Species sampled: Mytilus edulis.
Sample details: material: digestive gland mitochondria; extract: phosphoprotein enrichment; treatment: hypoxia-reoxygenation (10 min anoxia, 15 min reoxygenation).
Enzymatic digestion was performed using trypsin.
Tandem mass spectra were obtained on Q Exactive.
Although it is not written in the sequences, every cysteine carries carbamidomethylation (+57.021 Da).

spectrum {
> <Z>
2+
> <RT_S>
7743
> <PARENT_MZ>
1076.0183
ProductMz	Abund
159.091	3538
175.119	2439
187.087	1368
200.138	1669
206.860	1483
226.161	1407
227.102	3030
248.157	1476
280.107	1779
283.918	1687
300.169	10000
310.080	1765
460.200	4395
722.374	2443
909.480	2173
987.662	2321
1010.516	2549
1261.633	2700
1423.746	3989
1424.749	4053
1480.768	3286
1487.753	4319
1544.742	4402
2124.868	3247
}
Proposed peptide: IWCFGPEGTGPNLLM(+15.99)DVTK
Confidence in the match: probable
Modified residues: oxidation on M15
Theoretical neutral mass: 2150.0176 Da
Precursor error: +2.0 ppm
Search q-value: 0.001
Organism: Mytilus edulis
Residues the ladder does not order: I1-W2, P6-E7, G8-L13, L14-V17, T18-K19
Peak labels:
b2+: 300.169
y15+: 1544.742
b3+: 460.200
y14+: 1487.753
imm W: 159.091
int PE: 227.102
y12+: 1261.633
y6+: 722.374
y2+: 248.157